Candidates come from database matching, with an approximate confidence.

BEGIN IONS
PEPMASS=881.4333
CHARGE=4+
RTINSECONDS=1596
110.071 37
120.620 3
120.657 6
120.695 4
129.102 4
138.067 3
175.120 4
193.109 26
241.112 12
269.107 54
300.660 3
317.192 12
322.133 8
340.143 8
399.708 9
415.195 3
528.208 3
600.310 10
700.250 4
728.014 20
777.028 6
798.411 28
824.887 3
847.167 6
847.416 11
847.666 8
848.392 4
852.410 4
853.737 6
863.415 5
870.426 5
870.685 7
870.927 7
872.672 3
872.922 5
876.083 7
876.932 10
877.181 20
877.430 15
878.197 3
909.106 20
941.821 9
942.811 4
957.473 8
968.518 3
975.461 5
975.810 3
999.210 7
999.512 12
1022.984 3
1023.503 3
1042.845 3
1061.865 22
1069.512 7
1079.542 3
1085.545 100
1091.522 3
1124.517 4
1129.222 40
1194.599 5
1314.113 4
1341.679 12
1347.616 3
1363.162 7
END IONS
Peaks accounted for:
175.120  y1
317.192  y3
600.310  y6
300.660  y6++
798.411  y8
399.708  y8++
968.518  y10
1194.599  y12
1341.679  y13
941.821  y25+++
1042.845  y28+++
1061.865  y29+++
1085.545  y30+++
1129.222  y31+++
847.167  y31++++
269.107  b2
340.143  b3
528.208  b5
700.250  b7
1091.522  b19++
728.014  b19+++
777.028  b20+++
852.410  b22+++
876.083  b23+++
1363.162  b24++
909.106  b24+++
1069.512  b29+++
415.195  y4-NH3
1079.542  y11-H2O
322.133  b3-H2O
241.112  a2
876.932  precursor-H2O++++
877.181  precursor-NH3++++
110.071  imm. H
847.416  y31++++ isotope
847.666  y31++++ 2nd isotope
877.430  precursor-NH3++++ isotope
Peptide matches:
- HMAGMGDKVTVWNRTPREDFPEAVPTPADAAR (very likely)
PTMs: none
Theoretical neutral mass: 3521.6932 Da
Precursor error: +3.1 ppm
Bonds covered: 14 of 31
Organism: Akkermansia muciniphila
Neutral mass: 3521.704 Da

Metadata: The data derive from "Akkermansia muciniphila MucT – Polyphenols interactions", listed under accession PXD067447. Species of origin: Akkermansia muciniphila ATCC BAA-835. Sample details: strain: MucT (ATCC BAA-835); material: cells; medium: basal medium; treatment: vehicle control; time: 12 h. Enzyme: trypsin. The instrument in this experiment was Orbitrap Exploris 480; ions were fragmented by HCD.